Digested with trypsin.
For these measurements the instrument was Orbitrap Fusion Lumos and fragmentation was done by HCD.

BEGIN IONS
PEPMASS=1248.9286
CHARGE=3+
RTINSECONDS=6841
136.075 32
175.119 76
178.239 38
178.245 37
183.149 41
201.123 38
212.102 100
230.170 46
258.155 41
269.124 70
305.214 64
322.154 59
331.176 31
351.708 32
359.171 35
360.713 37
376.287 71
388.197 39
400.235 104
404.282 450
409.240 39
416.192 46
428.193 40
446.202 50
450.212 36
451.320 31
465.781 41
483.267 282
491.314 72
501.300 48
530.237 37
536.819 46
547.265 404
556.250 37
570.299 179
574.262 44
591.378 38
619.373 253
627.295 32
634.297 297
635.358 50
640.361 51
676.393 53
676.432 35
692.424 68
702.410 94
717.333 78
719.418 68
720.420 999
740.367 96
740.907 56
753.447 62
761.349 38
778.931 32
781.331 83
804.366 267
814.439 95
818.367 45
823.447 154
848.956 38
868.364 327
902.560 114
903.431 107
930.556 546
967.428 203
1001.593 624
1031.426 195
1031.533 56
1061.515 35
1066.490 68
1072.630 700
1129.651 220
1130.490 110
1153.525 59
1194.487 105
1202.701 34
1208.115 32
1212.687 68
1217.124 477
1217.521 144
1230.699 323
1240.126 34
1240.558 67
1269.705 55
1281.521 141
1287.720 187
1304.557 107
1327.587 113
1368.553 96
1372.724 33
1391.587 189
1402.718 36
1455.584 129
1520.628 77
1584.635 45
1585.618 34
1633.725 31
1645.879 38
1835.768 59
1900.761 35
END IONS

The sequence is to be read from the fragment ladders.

Precursor m/z = 1248.9286, charge = 3+, neutral mass = 3743.764 Da.

The y series is read from the C-terminus and starts from water plus a proton (19.018):
y1 175.119: +156.101 = R
y2 322.154: +147.035 = M(+15.99)
y ion 450.212: +128.058 = a gap that fits Q, or A + G (order open)
y ion 547.265: +97.053 = P
y ion 634.297: +87.032 = S
y ion 781.331: +147.034 = M(+15.99)
y ion 868.364: +87.033 = S
y ion 1031.426: +163.062 = Y
y ion 1194.487: +163.061 = Y
y ion 1281.521: +87.034 = S
y ion 1368.553: +87.032 = S
y ion 1455.584: +87.031 = S
y ion 1584.635: +129.051 = E
Beyond the last y ion, up to the whole peptide (MH+): 2160.14 = an unread stretch

b series read N-terminus first; origin at a proton (1.007):
b1 404.282: +403.275 = V with the terminal +304.21
b2 491.314: +87.032 = S
b3 619.373: +128.059 = Q
b4 720.420: +101.047 = T
b6 930.556: +210.136 = a gap that fits L/I + P (order open)
b7 1001.593: +71.037 = A
b8 1072.630: +71.037 = A
b9 1129.651: +57.021 = G
b10 1230.699: +101.048 = T
b11 1287.720: +57.021 = G
b ion 1645.879: +358.159 = an unread stretch

Joining the ladders at b 1645.879 and y 1584.635: 515.26 = an unread stretch

What the steps support is (+304.21)-VSQT<gap 210.136>AAGTG<gap 358.159><gap 515.26>ESSSYYSM(+15.99)SP<gap 128.058>M(+15.99)R; they leave the rest open.

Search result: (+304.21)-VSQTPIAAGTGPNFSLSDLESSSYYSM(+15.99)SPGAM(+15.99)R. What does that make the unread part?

PI weighs 210.137, for the gap of 210.136.
PNF weighs 358.164, for the gap of 358.159.
SLSDL weighs 515.259, for the gap of 515.26.
GA weighs 128.059, for the gap of 128.058.
Calculated mass 3743.762 Da; observed 3743.764 Da.

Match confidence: 99%
Matched peaks:
- y1, 175.119
- y2, 322.154
- y4, 450.212
- y5, 547.265
- y6, 634.297
- y7, 781.331
- y8, 868.364
- y9, 1031.426
- y10, 1194.487
- y11, 1281.521
- y12, 1368.553
- y13, 1455.584
- y14, 1584.635
- b1, 404.282
- b2, 491.314
- b3, 619.373
- b4, 720.420
- b6, 930.556
- b7, 1001.593
- b8, 1072.630
- b9, 1129.651
- b10, 1230.699
- b11, 1287.720
- b14, 1645.879
- y2-CH4SO, 258.155
- y5-CH4SO, 483.267
- y5-NH3, 530.237
- y6-CH4SO, 570.299
- y7-CH4SO, 717.333
- y8-CH4SO, 804.366
- y9-CH4SO, 967.428
- y10-CH4SO, 1130.490
- y11-CH4SO, 1217.521
- y12-CH4SO, 1304.557
- y13-CH4SO, 1391.587
- y14-CH4SO, 1520.628
- y17-CH4SO, 1835.768
- b4-H2O, 702.410
- b10-H2O, 1212.687
- b11-H2O, 1269.705
- a1, 376.287
- a3, 591.378
- a4, 692.424
- a6, 902.560
- a10, 1202.701
- int(SL), 201.123
- int(PN), 212.102
- int(GPN), 269.124
- int(PNF), 359.171
- int(GPNF), 416.192
- int(PNFS), 446.202
- Imm-Y, 136.075
- cleaved tag, 305.214